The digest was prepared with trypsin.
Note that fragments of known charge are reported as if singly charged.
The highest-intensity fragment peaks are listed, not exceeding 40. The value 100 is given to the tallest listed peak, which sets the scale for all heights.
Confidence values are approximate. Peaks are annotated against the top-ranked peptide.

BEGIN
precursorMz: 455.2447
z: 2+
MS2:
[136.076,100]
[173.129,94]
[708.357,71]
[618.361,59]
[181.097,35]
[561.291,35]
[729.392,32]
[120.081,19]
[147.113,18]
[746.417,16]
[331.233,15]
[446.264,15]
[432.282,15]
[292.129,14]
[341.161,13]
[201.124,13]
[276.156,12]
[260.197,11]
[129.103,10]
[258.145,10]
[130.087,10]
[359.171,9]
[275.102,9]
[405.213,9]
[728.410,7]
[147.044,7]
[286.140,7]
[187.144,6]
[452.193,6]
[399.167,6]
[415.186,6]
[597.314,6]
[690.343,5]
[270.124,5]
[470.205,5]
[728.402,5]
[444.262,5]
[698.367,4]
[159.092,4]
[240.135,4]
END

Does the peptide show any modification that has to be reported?
No.

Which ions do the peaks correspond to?
147.113 [y1+ +K], 260.197 [y2+ +L], 331.233 [y3+ +A], 432.282 [y4+ +T], 618.361 [y5+ +W], 746.417 [y6+ +Q], 292.129 [b2+ +YQ], 129.103 [y1-H2O+], 130.087 [y1-NH3+], 728.410 [y6-H2O+], 729.392 [y6-NH3+], 275.102 [b2-NH3+], 341.161 [internal-WTA-H2O], 359.171 [internal-WTA], 136.076 [Imm-Y], 159.092 [Imm-W]

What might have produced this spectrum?
YQWTALK, probability 0.99

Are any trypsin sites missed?
There are none.